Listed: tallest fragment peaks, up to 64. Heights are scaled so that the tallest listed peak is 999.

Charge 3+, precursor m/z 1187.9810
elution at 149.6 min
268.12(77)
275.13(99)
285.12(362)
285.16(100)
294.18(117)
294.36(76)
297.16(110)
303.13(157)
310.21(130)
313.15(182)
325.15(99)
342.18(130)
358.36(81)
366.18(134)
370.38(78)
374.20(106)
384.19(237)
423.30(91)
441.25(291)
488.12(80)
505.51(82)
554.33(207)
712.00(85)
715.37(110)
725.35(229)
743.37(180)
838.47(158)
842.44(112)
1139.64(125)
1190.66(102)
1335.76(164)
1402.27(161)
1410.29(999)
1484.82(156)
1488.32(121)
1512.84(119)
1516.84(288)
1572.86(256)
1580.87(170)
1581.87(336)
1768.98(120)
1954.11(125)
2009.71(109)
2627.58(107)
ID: ASGSVQGGVPVLLELSDSVFRQPVSLTGNLLFFK
Estimated probability: 0.90
Modifications: none
Elemental formula: C163H261N41O48
Monoisotopic mass: 3560.9243 Da
Error: -0.9 ppm
Explained intensity: 61%
Bond coverage: 11 of 33
Protein match: D-3-phosphoglycerate dehydrogenase (PHGDH, A0A671YUI3)
Position in protein: 432-465
Taxon: Sparus aurata
Matched peaks: 275.13 a4+ | 285.12 b4-H2O+ | 285.16 int VQG | 294.18 y2+ | 303.13 b4+ | 310.21 int PVL | 342.18 int VQGG | 384.19 b5-H2O+ | 423.30 int PVLL | 441.25 y3+ | 554.33 y4+ | 715.37 a9+ | 725.35 b9-H2O+ | 743.37 b9+ | 838.47 y7+ | 1139.64 y10+ | 1335.76 y12+ | 1410.29 y25++ | 1488.32 y27++ | 1516.84 y28++ | 1580.87 y29++

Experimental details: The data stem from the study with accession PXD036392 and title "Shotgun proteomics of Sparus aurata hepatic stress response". The analysed material came from Sparus aurata. Sample details: material: liver; trial: net handling; time: 45 days. The proteins had been digested by trypsin. Spectra were acquired on Q Exactive.